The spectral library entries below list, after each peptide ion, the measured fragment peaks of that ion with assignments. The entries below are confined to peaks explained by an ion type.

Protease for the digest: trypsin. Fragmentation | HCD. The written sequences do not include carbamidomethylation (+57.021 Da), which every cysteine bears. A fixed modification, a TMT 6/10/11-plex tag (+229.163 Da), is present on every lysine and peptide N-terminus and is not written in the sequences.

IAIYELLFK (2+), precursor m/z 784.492
1. [120.080, 5] <immonium F>
2. [136.075, 6] <immonium Y>
3. [185.127, 3] <int AI>
4. [230.169, 100] <cleaved tag>
5. [293.111, 7] <int YE>
6. [315.257, 32] <a1>
7. [343.252, 40] <b1>
8. [348.189, 3] <int AIY>
9. [376.273, 28] <y1>
10. [386.294, 7] <a2>
11. [406.194, 8] <int IYE>
12. [414.289, 56] <b2>
13. [477.231, 7] <int AIYE>
14. [499.377, 8] <a3>
15. [519.278, 2] <int IYEL>
16. [523.340, 35] <y2>
17. [527.372, 35] <b3>
18. [636.423, 23] <y3>
19. [662.439, 4] <a4>
20. [690.433, 20] <b4>
21. [749.506, 19] <y4>
22. [791.481, 8] <a5>
23. [819.475, 49] <b5>
24. [860.538, 3] <y5-18>
25. [878.547, 13] <y5>
26. [904.561, 5] <a6>
27. [932.558, 34] <b6>
28. [1017.647, 3] <a7>
29. [1041.610, 27] <y6>
30. [1045.641, 17] <b7>
31. [1154.694, 9] <y7>
32. [1164.715, 2] <a8>
33. [1192.709, 4] <b8>
34. [1225.730, 19] <y8>
Confidence: secure

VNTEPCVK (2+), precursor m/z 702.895
1. [198.086, 3] <int NT-18>
2. [216.096, 3] <int NT>
3. [230.169, 100] <cleaved tag>
4. [258.089, 9] <int PC>
5. [301.242, 30] <a1>
6. [329.237, 28] <b1>
7. [357.157, 5] <int PCV>
8. [366.714, 3] <y4^2>
9. [376.273, 33] <y1>
10. [415.284, 5] <a2>
11. [443.279, 23] <b2>
12. [475.341, 13] <y2>
13. [516.331, 12] <a3>
14. [526.315, 3] <b3-18>
15. [544.326, 20] <b3>
16. [635.371, 9] <y3>
17. [645.372, 26] <a4>
18. [655.355, 4] <b4-18>
19. [673.367, 54] <b4>
20. [693.890, 4] <prec-18^2>
21. [694.381, 7] <prec-17^2>
22. [732.422, 99] <y4>
23. [770.419, 3] <b5>
24. [843.454, 7] <y5-18>
25. [861.462, 10] <y5>
26. [902.454, 9] <a6>
27. [930.447, 12] <b6>
28. [962.510, 9] <y6>
29. [1001.523, 6] <a7>
30. [1029.516, 5] <b7>
31. [1058.541, 4] <y7-18>
32. [1059.526, 4] <y7-17>
33. [1076.551, 17] <y7>
Confidence: secure

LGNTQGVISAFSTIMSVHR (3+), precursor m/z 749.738
1. [110.070, 21] <immonium H>
2. [120.080, 79] <immonium F>
3. [158.091, 6] <y1-17>
4. [175.118, 28] <y1>
5. [183.112, 9] <int IS-18>
6. [201.122, 7] <int IS>
7. [230.169, 50] <cleaved tag>
8. [295.150, 12] <y2-17>
9. [312.176, 7] <y2>
10. [315.257, 6] <a1>
11. [343.252, 14] <b1>
12. [400.273, 9] <b2>
13. [498.275, 14] <y4>
14. [514.315, 20] <b3>
15. [587.367, 6] <a4>
16. [615.361, 15] <b4>
17. [629.314, 20] <y5>
18. [715.425, 7] <a5>
19. [742.397, 12] <y6>
20. [743.420, 23] <b5>
21. [800.440, 100] <b6>
22. [843.445, 13] <y7>
23. [871.513, 20] <a7>
24. [899.508, 43] <b7>
25. [930.475, 23] <y8>
26. [931.478, 23] <y8 13C>
27. [1012.590, 7] <b8>
28. [1077.542, 14] <y9>
29. [1148.580, 8] <y10>
30. [1149.582, 11] <y10 13C>
31. [1235.610, 17] <y11>
Confidence: secure